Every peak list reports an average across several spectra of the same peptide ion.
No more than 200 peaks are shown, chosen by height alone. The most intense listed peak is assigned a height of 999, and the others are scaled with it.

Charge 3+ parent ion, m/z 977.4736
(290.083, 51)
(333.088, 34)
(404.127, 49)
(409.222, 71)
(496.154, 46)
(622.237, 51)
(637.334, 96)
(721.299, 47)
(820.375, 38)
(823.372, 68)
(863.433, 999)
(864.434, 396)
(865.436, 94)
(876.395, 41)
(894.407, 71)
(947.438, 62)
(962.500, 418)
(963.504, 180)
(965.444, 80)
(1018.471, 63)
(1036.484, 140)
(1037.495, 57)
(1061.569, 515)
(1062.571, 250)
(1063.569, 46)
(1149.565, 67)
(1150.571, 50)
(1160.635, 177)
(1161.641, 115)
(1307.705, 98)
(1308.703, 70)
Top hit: YC[Carbamidomethyl]GDLTLAAAIAGGC[Carbamidomethyl]EFVVVPEVEFSR
How sure: 99%
Calculated monoisotopic mass: 2929.3990 Da
Share of listed intensity explained: 97%
Organism: Escherichia coli
Order taken from the database: Y1-D4, L5-L7, A12-E16, P21-E22, V23-E24, F25-R27
Annotation: 409.222 -> y3; 637.334 -> y5; 863.433 -> y7; 962.500 -> y8; 1061.569 -> y9; 1160.635 -> y10; 1307.705 -> y11; 496.154 -> b4; 823.372 -> b7; 894.407 -> b8; 965.444 -> b9; 1036.484 -> b10; 1149.565 -> b11; 876.395 -> b8-H2O; 947.438 -> b9-H2O; 1018.471 -> b10-H2O; 290.083 -> int(C[Carbamidomethyl]E); 333.088 -> int(C[Carbamidomethyl]GD); 404.127 -> int(GGC[Carbamidomethyl]E); 864.434 -> y7 13C; 865.436 -> y7 13C2; 963.504 -> y8 13C; 1037.495 -> b10 13C; 1062.571 -> y9 13C; 1063.569 -> y9 13C2; 1150.571 -> b11 13C; 1161.641 -> y10 13C; 1308.703 -> y11 13C

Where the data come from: organism=Escherichia coli. Tandem mass spectra were obtained by HCD.